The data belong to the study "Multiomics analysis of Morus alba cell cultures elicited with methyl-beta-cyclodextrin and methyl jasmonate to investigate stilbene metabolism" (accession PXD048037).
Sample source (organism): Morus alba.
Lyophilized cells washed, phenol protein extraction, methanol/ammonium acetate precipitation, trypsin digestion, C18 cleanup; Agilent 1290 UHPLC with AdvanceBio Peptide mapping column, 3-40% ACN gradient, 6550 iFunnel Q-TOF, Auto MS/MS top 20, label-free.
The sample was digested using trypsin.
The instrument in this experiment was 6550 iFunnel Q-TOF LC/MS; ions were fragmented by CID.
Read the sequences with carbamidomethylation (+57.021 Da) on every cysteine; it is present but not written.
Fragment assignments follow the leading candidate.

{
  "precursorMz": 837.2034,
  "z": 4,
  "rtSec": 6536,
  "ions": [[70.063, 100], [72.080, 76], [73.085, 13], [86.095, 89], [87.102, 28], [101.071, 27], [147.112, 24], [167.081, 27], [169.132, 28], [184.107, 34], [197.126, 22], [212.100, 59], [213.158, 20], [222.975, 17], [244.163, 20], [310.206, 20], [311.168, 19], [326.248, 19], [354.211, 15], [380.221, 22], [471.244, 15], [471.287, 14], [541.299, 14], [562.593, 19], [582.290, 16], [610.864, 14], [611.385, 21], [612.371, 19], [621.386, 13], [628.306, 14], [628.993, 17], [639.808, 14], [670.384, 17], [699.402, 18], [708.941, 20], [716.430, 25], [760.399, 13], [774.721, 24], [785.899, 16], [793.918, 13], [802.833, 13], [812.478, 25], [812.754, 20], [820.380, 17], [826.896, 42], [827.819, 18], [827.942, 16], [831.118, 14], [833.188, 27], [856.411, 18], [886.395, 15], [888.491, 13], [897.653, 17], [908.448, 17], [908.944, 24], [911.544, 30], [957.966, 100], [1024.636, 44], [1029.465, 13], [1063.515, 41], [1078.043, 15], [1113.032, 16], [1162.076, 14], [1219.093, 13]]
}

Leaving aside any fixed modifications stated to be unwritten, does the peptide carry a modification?
No.

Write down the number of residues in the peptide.
29 amino acid residues.

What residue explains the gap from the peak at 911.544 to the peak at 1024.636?
That is a gap of 113.092, so it matches leucine or isoleucine (L/I) (residue mass 113.084).

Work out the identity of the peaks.
147.11 -> y1+ | 244.16 -> y2+ | 471.29 -> y4+ | 699.40 -> y6+ | 812.48 -> y7+ | 911.54 -> y8+ | 1024.64 -> y9+ | 716.43 -> y13++ | 628.31 -> b5+ | 856.41 -> b7+ | 582.29 -> b10++ | 826.90 -> b14++ | 908.45 -> b15++ | 957.97 -> b16++ | 1063.52 -> b18++ | 774.72 -> b20+++ | 354.21 -> y3-H2O+ | 169.13 -> internal VP-CO | 184.11 -> internal PN-CO | 197.13 -> internal VP | 212.10 -> internal PN | 213.16 -> internal VL | 311.17 -> internal VPN | 70.06 -> imm(P) | 72.08 -> imm(V) | 86.10 -> imm(L/I) | 101.07 -> imm(Q) | 908.94 -> b15++ isotope

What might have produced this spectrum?
LRENDLDIHGLFNDYVPNPVLVIIDVQPK, 99%

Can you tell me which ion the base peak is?
m/z 957.966 is b16++: the first 16 residues (LRENDLDIHGLFNDYV), charge 2+.

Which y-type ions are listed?
y1, y2, y4, y6, y7, y8, y9 and y13.